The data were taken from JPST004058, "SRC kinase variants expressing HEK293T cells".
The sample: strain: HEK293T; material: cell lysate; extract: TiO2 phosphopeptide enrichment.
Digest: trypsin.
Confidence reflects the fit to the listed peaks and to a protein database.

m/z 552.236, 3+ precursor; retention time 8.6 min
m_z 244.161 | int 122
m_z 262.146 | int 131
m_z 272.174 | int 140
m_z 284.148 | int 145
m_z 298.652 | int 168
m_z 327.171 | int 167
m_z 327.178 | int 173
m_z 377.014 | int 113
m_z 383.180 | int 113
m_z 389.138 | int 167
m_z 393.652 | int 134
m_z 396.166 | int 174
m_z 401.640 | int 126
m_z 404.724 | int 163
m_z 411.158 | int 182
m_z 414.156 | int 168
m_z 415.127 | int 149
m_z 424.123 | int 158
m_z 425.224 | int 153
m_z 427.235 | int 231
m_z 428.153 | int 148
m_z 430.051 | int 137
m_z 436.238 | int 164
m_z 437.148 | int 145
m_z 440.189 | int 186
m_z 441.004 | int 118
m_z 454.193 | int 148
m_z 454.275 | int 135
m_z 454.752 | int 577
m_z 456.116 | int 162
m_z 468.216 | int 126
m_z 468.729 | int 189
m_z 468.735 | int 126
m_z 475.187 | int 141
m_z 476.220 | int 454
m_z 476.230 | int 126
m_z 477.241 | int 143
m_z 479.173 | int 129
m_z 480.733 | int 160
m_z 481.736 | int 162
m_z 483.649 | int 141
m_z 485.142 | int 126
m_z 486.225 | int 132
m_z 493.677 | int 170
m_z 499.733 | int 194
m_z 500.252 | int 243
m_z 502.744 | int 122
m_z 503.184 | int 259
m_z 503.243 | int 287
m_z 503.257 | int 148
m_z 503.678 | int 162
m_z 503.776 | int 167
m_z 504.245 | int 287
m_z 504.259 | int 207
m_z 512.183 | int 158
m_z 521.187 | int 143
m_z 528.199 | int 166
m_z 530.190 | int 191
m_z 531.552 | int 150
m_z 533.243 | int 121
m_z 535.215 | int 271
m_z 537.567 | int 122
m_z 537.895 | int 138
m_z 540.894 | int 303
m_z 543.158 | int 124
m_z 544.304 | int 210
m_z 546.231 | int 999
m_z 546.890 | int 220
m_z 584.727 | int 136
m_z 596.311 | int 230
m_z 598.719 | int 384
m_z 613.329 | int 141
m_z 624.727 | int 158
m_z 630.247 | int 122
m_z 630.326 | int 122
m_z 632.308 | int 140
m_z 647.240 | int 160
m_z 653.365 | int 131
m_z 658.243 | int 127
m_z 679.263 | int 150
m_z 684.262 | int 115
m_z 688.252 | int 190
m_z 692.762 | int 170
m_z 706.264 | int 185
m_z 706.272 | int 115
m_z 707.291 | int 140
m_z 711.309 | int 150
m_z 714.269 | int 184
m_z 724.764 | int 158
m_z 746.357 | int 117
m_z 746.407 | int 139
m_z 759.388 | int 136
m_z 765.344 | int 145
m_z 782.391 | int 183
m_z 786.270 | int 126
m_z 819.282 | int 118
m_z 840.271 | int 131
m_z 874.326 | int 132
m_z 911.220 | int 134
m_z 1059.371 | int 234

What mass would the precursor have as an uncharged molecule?
Mass (neutral) 1653.686 Da, computed as (m/z − 1.00728) × 3.

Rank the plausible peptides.
ARGY[Phospho]EESEGHNTPK
How sure: secure

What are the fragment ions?
596.311 [y5] | 327.171 [y6^2+] | 782.391 [y7] | 499.733 [y9^2+] | 714.269 [y12^2+] | 528.199 [b4] | 786.270 [b6] | 393.652 [b6^2+] | 1059.371 [b9] | 530.190 [b9^2+] | 598.719 [b10^2+] | 706.264 [b12^2+] | 765.344 [y7-17] | 383.180 [y7-17^2+] | 428.153 [b7-18^2+] | 521.187 [b9-18^2+] | 647.240 [b11-17^2+] | 546.231 [parent-18^3+] | 411.158 [internal SEGH]

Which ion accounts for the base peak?
The peak at m/z 546.231 comes from parent-18^3+, that is, the whole peptide after loss of water.

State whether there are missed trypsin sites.
1 missed: after R2.

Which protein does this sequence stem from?
MORC family CW-type zinc finger protein 4 (MORC4, Q8TE76), residues 749 to 762.

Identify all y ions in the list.
y5, y6, y7, y9 and y12.